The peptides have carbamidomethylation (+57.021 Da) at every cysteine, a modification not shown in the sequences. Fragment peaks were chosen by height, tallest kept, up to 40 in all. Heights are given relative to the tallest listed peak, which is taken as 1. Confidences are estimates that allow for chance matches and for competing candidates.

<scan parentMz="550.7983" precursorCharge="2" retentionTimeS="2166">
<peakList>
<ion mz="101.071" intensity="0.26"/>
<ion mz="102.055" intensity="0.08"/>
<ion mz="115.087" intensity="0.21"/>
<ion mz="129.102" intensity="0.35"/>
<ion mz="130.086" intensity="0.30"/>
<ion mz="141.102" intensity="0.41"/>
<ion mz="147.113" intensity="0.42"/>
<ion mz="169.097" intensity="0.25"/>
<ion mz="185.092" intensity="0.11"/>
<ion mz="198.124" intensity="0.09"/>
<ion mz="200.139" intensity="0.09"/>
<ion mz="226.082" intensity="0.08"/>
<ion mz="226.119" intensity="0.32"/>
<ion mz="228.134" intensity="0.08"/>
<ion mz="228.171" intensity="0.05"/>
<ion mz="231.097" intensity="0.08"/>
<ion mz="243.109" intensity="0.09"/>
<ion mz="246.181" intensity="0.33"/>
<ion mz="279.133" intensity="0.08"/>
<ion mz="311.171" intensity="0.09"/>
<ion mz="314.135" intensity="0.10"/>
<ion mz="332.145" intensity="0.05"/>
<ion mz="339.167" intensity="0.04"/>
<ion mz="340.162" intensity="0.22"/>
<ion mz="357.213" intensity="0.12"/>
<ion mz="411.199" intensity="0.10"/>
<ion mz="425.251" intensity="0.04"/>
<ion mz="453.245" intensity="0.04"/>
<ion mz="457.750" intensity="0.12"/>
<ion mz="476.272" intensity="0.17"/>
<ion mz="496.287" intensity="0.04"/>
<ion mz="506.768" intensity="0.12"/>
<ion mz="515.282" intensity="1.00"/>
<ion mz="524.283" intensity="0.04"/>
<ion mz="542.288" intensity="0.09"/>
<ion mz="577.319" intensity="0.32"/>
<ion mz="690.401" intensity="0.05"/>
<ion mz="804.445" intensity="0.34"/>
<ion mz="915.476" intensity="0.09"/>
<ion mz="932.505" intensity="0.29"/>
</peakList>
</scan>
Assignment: APQNITTEVK (toss-up, 50%); APQNLTTEVK (toss-up, 50%)
Leucine and isoleucine cannot be told apart here.
Precursor neutral mass: 1099.582 Da
Annotated peaks (top candidate): 101.071 -> imm Q | 102.055 -> imm E | 129.102 -> y1-H2O | 130.086 -> y1-NH3 | 141.102 -> a2 | 147.113 -> y1 | 169.097 -> b2 | 198.124 -> internal PQ-CO | 200.139 -> internal NI-CO | 226.119 -> internal PQ | 228.134 -> internal NI | 228.171 -> y2-H2O | 231.097 -> internal TE | 243.109 -> internal QN | 246.181 -> y2 | 314.135 -> internal TTE-H2O | 332.145 -> internal TTE | 340.162 -> internal PQN | 357.213 -> y3-H2O | 411.199 -> b4 | 453.245 -> internal PQNI | 457.750 -> y8-H2O^2 | 476.272 -> y4 | 496.287 -> a5 | 506.768 -> y9-NH3^2 | 515.282 -> y9^2 | 524.283 -> b5 | 542.288 -> p-NH3^2 | 577.319 -> y5 | 690.401 -> y6 | 804.445 -> y7 | 915.476 -> y8-NH3 | 932.505 -> y8

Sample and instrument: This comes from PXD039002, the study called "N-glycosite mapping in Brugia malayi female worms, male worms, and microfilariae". Sample species: Brugia malayi. Recorded for this sample: material: whole worms; time: adult female; treatment: PNGase F deglycosylation in 18O water; extract: total tryptic peptides (no enrichment). For digestion, trypsin was used. Spectra from Q Exactive, fragmentation method HCD.